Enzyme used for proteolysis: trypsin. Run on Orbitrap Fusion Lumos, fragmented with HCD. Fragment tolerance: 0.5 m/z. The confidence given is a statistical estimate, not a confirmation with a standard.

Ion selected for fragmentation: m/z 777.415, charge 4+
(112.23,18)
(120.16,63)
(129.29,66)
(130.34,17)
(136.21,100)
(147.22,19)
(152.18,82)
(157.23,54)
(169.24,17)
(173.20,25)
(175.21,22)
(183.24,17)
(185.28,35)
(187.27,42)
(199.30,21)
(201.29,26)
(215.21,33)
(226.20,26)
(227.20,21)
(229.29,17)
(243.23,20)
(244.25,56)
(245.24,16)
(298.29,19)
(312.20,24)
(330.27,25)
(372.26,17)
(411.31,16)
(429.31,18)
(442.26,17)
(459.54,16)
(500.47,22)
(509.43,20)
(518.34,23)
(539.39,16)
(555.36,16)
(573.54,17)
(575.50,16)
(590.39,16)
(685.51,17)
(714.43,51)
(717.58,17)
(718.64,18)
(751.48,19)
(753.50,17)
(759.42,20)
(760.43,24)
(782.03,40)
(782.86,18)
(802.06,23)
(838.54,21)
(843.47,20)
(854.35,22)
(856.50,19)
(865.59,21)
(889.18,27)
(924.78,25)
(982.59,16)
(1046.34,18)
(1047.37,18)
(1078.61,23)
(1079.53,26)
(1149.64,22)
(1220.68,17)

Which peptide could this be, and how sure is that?
QC[Carbamidomethyl]STLINTVELATLGATLAAGGVNPLTHKR (0.90)

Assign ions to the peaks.
175.21 = y1, 152.18 = y2(2+), 751.48 = y6, 865.59 = y7, 1078.61 = y10, 1149.64 = y11, 575.50 = y11(2+), 1220.68 = y12, 753.50 = y15(2+), 782.03 = y16(2+), 838.54 = y17(2+), 889.18 = y18(2+), 924.78 = y19(2+), 590.39 = b5, 157.23 = y1-18

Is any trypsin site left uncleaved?
missed=1; after K29.

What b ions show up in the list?
b5.

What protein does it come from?
Glutaminase 1 (glsA1, Q8XD23), residues 195 to 224.

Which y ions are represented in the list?
y1, y2, y6, y7, y10, y11, y12, y15, y16, y17, y18 and y19.